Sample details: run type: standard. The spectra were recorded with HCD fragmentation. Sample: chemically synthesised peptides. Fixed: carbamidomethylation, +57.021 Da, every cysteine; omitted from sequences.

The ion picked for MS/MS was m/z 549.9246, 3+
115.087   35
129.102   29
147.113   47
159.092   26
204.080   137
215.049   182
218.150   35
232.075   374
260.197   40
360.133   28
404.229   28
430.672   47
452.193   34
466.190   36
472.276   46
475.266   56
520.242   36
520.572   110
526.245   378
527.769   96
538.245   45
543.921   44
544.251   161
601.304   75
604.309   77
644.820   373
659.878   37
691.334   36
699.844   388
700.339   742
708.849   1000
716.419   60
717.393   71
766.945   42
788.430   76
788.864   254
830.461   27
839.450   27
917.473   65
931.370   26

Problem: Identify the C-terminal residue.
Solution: K (lysine).

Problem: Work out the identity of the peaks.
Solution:
| m/z | ion |
|---|---|
| 147.113 | y(1) |
| 218.150 | y(2) |
| 404.229 | y(3) |
| 475.266 | y(4) |
| 604.309 | y(5) |
| 717.393 | y(6) |
| 788.430 | y(7) |
| 917.473 | y(8) |
| 527.769 | y(9) 2+ |
| 601.304 | y(10) 2+ |
| 644.820 | y(11) 2+ |
| 708.849 | y(12) 2+ |
| 788.864 | y(13) 2+ |
| 526.245 | y(13) 3+ |
| 232.075 | b(2) |
| 360.133 | b(3) |
| 430.672 | b(7) 2+ |
| 931.370 | b(8) |
| 466.190 | b(8) 2+ |
| 129.102 | y(1)-H2O |
| 699.844 | y(12)-H2O 2+ |
| 700.339 | y(12)-NH3 2+ |
| 204.080 | a(2) |
| 543.921 | precursor-H2O 3+ |
| 544.251 | precursor-NH3 3+ |
| 159.092 | imm(W) |

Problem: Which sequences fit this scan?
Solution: ACQSFHEALEAWAK (prob. 0.99)